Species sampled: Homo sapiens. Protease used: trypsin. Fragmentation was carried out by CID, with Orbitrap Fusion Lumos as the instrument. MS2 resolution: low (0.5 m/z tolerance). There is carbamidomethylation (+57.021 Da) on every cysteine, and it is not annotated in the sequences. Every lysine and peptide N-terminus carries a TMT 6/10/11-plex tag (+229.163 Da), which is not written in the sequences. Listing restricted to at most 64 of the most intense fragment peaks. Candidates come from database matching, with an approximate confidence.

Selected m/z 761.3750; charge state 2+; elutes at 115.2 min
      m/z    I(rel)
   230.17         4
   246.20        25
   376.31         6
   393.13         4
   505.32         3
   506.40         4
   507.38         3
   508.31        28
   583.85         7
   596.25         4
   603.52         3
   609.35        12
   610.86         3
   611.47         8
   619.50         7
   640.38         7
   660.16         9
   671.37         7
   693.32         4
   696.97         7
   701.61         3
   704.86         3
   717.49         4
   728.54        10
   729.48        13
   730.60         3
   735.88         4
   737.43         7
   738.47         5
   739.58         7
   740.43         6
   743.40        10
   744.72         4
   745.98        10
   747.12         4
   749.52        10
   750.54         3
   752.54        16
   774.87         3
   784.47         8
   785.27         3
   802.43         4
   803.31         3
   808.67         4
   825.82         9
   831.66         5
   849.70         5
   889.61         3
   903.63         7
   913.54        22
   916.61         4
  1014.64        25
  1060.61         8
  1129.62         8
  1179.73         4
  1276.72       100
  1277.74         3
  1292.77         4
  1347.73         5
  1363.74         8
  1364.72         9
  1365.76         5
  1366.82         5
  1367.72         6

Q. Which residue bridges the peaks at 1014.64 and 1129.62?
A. A difference of 114.98 is observed; it matches aspartate (D), residue mass 115.03.

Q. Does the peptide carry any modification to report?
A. No, none to report.

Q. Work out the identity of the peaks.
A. 246.20 -> y2+ | 508.31 -> b2+ | 609.35 -> y5+ | 671.37 -> b3+ | 752.54 -> p-H2O++ | 784.47 -> b4+ | 913.54 -> b5+ | 1014.64 -> y8+ | 1060.61 -> b6+ | 1129.62 -> y9+ | 1276.72 -> b8+ | 1277.74 -> b8+ 13C | 1347.73 -> b9+

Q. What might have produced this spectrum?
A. YDYLEFTDAR
ID confidence: secure, 99%

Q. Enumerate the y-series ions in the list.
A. y2, y5, y8 and y9.

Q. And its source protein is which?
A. Zinc finger ZZ-type and EF-hand domain-containing protein 1 (ZZEF1, O43149), residues 1135 to 1144.

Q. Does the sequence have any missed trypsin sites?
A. It has none.